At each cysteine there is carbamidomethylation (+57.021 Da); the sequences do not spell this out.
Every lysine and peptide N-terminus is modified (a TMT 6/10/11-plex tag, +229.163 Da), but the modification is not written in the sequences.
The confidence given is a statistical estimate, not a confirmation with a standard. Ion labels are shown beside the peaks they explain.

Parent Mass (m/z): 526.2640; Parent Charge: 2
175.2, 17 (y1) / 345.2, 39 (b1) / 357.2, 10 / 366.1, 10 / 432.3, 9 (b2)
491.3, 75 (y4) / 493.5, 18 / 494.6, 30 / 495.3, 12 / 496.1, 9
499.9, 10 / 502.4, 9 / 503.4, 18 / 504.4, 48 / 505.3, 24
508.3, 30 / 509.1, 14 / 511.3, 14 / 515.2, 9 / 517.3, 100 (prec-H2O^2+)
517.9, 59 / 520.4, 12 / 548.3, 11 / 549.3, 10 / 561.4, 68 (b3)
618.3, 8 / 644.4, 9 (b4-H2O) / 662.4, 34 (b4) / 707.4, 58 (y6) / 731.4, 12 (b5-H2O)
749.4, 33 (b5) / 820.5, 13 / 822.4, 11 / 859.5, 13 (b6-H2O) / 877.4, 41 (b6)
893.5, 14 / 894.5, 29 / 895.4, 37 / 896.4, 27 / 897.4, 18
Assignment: DSETSQR, 99%
Chemical formula: C38[13C]4H71N12[15N]O18
Calculated monoisotopic mass: 1050.5145 Da
Mass error: -1.0 ppm
Intensity explained: 50%

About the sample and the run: Organism(s): Homo sapiens. The peptides result from digestion with trypsin. Data were collected with CID fragmentation on Orbitrap Fusion Lumos. Expect fragment mass errors of up to 0.5 m/z.